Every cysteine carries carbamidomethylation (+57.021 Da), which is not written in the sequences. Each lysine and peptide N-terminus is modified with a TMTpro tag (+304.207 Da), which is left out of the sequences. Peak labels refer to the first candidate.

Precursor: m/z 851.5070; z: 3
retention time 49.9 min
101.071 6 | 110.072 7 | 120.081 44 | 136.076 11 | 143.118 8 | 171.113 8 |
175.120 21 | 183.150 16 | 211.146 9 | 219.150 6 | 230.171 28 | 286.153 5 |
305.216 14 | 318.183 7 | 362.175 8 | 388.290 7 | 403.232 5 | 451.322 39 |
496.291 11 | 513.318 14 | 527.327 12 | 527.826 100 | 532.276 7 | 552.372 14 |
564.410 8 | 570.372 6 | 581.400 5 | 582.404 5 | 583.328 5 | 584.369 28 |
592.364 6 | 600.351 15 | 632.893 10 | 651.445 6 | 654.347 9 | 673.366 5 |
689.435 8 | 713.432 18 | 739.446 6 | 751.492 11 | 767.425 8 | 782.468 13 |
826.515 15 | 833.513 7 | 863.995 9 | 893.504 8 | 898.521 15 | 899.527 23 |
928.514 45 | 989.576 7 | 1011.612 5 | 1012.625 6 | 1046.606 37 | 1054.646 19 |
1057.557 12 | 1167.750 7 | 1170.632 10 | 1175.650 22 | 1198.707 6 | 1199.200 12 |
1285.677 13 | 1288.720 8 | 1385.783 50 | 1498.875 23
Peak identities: imm(Q) at 101.071 | imm(Y) at 136.076 | y1 at 175.120 | int(IP-CO) at 183.150 | int(IP) at 211.146 | y2-NH3 at 286.153 | cleaved tag at 305.216 | y4-NH3 at 496.291 | y4 at 513.318 | b4^2 at 527.826 | y5-NH3 at 583.328 | b5^2 at 584.369 | y5 at 600.351 | b6^2 at 632.893 | b7^2 at 689.435 | y6 at 713.432 | b9^2 at 782.468 | y7 at 826.515 | b10^2 at 863.995 | y8 at 989.576 | y9 at 1046.606 | b4 at 1054.646 | y10 at 1175.650 | y11 at 1288.720 | y12 at 1385.783 | y13 at 1498.875
Rank 1: KTTDIPLEGYLLSPIQR
Certainty: firm
Other candidates: none found
Formula: C104[13C]14H196N24[15N]4O33
Error: +4.7 ppm
Share of listed intensity explained: 53%
Bonds covered: 11 of 16
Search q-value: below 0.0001
From protein: Phosphatidylinositol 3,4,5-trisphosphate-dependent Rac exchanger 1 protein (Prex1, Q69ZK0)
Location: 177-193
Taxon: Mus musculus
Precursor neutral mass: 2551.499 Da
Order taken from the database: K1-D4, P14-Q16

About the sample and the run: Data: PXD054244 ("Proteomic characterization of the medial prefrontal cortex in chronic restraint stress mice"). The sample originates from Mus musculus. Sample details: material: medial prefrontal cortex. Protein digestion was performed with trypsin. Spectra from Orbitrap Fusion Lumos.